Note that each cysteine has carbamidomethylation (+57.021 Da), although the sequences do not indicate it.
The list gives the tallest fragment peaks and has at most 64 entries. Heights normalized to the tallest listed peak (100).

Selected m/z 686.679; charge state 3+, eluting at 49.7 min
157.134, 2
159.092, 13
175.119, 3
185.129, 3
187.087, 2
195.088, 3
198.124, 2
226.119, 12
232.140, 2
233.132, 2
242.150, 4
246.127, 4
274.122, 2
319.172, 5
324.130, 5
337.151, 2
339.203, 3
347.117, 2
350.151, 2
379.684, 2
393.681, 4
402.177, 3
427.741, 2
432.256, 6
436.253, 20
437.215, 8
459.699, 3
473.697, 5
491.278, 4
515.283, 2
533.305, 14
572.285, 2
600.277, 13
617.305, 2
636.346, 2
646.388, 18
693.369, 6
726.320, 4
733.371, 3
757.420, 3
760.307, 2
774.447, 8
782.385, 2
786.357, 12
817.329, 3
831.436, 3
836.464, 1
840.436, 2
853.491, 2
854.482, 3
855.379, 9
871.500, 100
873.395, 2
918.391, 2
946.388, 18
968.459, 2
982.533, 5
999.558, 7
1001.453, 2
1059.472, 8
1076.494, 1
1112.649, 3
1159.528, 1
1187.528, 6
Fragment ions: 175.119 = y1 +R; 232.140 = y2 +G; 319.172 = y3 +S; 432.256 = y4 +L; 533.305 = y5 +T; 646.388 = y6 +L; 774.447 = y7 +Q; 871.500 = y8 +P; 436.253 = y8^2; 999.558 = y9 +Q; 1112.649 = y10 +L; 195.088 = b2 +GH; 324.130 = b3 +E; 437.215 = b4 +L; 600.277 = b5 +Y; 786.357 = b6 +W; 393.681 = b6^2; 946.388 = b7 +C; 473.697 = b7^2; 1059.472 = b8 +L; 1187.528 = b9 +Q; 757.420 = y7-NH3; 853.491 = y8-H2O; 427.741 = y8-NH3^2; 982.533 = y9-NH3; 491.278 = y9-H2O^2; 572.285 = a5; 918.391 = a7; 1159.528 = a9; 198.124 = internal QP-CO; 226.119 = internal QP; 242.150 = internal LQ; 246.127 = internal CL-CO; 274.122 = internal CL; 339.203 = internal LQP; 347.117 = internal WC; 350.151 = internal YW; 402.177 = internal CLQ; 159.092 = immonium W
Best candidate: GHELYWCLQPQLTLSGR, 0.99
Modifications: only the fixed ones
Share of listed intensity explained: 84%
Backbone bonds with an ion: 15 of 16

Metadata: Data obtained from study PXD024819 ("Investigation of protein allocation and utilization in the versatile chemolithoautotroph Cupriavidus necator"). Species sampled: Cupriavidus necator H16. The study asks how the chemolithoautotroph Cupriavidus necator H16 allocates its proteome across growth conditions. Cells were grown in chemostats limited by fructose, formate, succinate or ammonium, with the dilution (growth) rate raised stepwise from 0.05 to 0.25 per hour. Steady-state proteomes were quantified label-free and used to constrain a resource balance analysis model. Sample details: strain: H16 (DSM 428); genome: GCA_000009285.2; material: whole cells; setting: chemostat steady state; medium: minimal medium, ammonium limitation (fructose carbon source); dilution rate: 0.20 per hour. The digestion used trypsin. Which instrument and fragmentation? Q Exactive HF and HCD.